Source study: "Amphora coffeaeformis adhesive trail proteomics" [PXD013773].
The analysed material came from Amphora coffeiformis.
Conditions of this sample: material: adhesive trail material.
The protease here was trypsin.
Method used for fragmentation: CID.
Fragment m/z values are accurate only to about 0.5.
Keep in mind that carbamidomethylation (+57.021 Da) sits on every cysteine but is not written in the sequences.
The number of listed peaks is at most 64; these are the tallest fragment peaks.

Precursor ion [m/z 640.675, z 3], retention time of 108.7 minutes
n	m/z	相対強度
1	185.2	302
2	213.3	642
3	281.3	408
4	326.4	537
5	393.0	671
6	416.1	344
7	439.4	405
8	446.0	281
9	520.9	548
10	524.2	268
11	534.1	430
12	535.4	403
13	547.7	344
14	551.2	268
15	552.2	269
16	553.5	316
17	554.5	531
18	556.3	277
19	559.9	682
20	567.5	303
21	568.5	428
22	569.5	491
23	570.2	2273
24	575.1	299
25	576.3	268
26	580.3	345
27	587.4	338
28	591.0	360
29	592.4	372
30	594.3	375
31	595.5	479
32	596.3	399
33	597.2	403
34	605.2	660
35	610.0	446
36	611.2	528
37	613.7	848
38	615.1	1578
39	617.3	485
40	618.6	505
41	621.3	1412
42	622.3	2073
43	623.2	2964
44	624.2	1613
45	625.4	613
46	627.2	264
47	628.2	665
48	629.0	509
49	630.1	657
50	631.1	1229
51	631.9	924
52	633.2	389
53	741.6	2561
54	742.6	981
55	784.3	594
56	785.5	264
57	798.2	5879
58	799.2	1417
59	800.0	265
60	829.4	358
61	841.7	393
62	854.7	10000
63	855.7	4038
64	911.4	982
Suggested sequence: VLIIDENGPGKPPDDNVK, probability 0.50
Observed mass: 1919.003 Da
Fragment annotation:
854.7  y16^2
798.2  y15^2
741.6  y14^2
570.2  y16^3
911.4  y17^2
213.3  b2
784.3  y7
326.4  b3
554.5  b5
439.4  b4
785.5  y7 isotope